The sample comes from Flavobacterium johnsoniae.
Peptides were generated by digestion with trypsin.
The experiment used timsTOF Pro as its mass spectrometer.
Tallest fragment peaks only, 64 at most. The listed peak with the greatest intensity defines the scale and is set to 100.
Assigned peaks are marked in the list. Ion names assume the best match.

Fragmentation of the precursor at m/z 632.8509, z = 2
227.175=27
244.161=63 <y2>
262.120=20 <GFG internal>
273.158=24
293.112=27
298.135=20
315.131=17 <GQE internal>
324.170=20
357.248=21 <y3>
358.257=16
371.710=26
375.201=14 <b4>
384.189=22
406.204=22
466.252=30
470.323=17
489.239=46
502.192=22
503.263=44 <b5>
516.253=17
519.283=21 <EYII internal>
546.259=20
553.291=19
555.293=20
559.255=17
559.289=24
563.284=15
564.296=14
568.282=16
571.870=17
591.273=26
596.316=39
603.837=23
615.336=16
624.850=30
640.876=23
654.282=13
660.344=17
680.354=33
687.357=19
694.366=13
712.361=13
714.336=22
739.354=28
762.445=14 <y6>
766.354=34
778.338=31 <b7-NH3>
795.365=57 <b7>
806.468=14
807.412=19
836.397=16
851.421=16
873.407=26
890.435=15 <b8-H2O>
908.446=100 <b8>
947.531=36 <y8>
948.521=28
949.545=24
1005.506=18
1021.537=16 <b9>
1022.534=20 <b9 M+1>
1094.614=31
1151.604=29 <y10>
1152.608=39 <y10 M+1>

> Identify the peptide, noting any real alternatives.
* LGFGQEYIIPK - confident, 99%

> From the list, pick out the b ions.
b4, b5, b7, b8 and b9.

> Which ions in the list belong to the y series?
y2, y3, y6, y8 and y10.